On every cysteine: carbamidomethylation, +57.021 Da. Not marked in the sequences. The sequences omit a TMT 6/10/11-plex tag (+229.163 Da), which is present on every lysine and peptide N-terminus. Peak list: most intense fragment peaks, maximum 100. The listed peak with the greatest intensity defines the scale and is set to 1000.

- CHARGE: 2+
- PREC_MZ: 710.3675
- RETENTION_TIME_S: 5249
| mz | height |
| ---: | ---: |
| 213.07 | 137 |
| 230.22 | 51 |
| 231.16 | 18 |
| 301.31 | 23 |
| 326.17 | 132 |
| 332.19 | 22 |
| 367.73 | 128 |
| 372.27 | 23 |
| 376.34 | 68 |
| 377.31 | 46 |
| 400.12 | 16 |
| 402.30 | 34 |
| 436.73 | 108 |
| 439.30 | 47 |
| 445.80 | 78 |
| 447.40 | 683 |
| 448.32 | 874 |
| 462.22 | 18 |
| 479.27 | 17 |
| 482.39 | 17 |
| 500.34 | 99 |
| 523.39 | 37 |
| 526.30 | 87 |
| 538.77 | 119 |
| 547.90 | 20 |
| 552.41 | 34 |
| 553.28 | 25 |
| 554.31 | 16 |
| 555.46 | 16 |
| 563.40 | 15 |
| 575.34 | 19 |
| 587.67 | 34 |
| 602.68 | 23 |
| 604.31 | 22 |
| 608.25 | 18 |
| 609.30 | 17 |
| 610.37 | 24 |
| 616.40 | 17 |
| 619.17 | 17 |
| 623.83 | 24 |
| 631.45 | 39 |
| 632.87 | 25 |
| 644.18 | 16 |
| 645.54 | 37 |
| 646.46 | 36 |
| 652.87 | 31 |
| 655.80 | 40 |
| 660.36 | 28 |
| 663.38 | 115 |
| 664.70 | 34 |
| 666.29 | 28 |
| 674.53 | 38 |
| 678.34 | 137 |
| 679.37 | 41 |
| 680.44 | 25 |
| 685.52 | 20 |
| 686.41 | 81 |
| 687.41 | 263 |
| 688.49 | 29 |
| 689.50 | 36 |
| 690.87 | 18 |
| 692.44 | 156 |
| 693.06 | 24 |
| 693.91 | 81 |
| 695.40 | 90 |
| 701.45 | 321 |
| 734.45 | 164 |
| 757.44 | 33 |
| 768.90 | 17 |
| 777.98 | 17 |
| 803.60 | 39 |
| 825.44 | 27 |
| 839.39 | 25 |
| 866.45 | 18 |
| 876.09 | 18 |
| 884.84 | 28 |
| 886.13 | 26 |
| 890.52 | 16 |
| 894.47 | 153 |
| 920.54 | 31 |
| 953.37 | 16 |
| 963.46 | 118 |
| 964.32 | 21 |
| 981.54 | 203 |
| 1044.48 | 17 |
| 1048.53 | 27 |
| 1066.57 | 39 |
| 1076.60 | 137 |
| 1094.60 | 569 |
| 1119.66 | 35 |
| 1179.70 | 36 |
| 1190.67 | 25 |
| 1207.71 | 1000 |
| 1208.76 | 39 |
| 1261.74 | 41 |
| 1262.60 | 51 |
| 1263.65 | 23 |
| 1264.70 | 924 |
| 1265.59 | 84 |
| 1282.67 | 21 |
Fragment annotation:
213.07  y2
326.17  y3
439.30  y4
526.30  y5
686.41  y6
757.44  y7
920.54  y8
1048.53  y9
1119.66  y10
301.31  b1
372.27  b2
500.34  b3
663.38  b4
734.45  b5
894.47  b6
981.54  b7
1094.60  b8
1207.71  b9
1264.70  b10
963.46  b7-H2O
1076.60  b8-H2O
1190.67  b9-NH3
1066.57  a8
1179.70  a9
701.45  p-H2O^2
964.32  b7-H2O 13C
1208.76  b9 13C
1265.59  b10 13C
First choice: AAQYACSLLGH (99%)
PTMs: only the fixed ones
Molecular formula: C59[13C]4H99N16[15N]O18S
Calculated monoisotopic mass: 1418.7179 Da
Mass error: +1.8 ppm
Matched intensity: 52%
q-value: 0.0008
Precursor neutral mass: 1418.720 Da
Specificity: one end was not made by the enzyme
Order not fixed by the main ion series: none

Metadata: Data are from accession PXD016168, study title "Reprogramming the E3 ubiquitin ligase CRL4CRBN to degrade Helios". Sample source (organism): Homo sapiens. The sample: run type: fraction series; strain: Jurkat; material: cells; health: T-cell acute lymphoblastic leukemia cell line; time: 4 hours; tmt channels: vehicle (DMSO) x3, ALV1 1 µM, ALV2 1 µM; fraction: 23. The protease here was trypsin. Data were collected with CID fragmentation on Orbitrap Fusion Lumos. Fragments were measured at unit resolution, so match them within 0.5 m/z.